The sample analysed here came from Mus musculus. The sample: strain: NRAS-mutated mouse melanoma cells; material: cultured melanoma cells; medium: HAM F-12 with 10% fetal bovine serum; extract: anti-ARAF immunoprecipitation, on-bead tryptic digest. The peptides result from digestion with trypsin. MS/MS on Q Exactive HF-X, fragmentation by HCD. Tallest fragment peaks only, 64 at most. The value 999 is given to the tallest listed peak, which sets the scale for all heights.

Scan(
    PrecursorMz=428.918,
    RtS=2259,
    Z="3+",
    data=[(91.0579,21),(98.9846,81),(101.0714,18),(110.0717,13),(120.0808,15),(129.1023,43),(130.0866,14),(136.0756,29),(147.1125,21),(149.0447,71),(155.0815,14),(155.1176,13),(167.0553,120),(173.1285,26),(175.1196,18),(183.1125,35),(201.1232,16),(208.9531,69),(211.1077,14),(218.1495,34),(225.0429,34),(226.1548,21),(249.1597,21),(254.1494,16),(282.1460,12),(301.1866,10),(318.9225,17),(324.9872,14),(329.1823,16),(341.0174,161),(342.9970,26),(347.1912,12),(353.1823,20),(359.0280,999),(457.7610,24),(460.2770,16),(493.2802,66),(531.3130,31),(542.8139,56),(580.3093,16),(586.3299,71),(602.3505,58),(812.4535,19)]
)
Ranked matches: {"LSVAAQEAARLR": "90%"}
PTMs: none
Formula: C54H97N19O17
Explained intensity: 14%
Taxon: Mus musculus
Precursor neutral mass: 1283.732 Da
Order not shown by the fragments: A5-L11
Assigned peaks: 101.0714 [imm. Q], 173.1285 [a2], 175.1196 [y1], 183.1125 [b2-H2O], 201.1232 [b2], 457.7610 [y8(2+)], 493.2802 [y9(2+)], 542.8139 [y10(2+)], 586.3299 [y11(2+)]